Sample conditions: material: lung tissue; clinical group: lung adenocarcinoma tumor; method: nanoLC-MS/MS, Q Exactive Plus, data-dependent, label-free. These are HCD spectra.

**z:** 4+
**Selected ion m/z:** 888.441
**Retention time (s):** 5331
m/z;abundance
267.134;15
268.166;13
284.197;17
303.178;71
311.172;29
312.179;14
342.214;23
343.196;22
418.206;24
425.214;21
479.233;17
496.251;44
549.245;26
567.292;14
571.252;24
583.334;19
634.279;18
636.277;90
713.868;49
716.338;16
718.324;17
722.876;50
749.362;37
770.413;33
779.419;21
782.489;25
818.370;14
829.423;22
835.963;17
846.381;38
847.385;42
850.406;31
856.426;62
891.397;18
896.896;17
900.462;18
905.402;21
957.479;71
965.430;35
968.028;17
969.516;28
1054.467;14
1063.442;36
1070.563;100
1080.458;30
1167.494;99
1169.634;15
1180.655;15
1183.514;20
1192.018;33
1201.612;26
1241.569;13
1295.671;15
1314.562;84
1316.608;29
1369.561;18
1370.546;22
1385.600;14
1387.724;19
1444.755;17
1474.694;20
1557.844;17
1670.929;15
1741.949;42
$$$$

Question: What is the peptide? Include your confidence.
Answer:
* LGLASALRPDGEYTLLAPVNNAFSDDTLSMDQR | 0.99

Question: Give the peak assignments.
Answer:
268.166 internal APV
284.197 b3
303.178 y2
311.172 internal PVN
343.196 internal LASA
418.206 y3
425.214 internal PVNN
496.251 internal PVNNA
549.245 y4
636.277 y5
713.868 b14-H2O++
722.876 b14++
749.362 y6
770.413 b15-H2O++
779.419 b15++
782.489 b8
835.963 b16++
850.406 y7
896.896 y16-NH3++
905.402 y16++
965.430 y8
1063.442 y9-NH3
1080.458 y9
1167.494 y10
1241.569 y22-H2O++
1314.562 y11
1385.600 y12
1444.755 b14
1557.844 b15
1670.929 b16
1741.949 b17

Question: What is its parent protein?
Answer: Periostin (POSTN, Q15063), residues 391 to 423.

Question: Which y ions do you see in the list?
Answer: y2, y3, y4, y5, y6, y7, y8, y9, y10, y11, y12 and y16.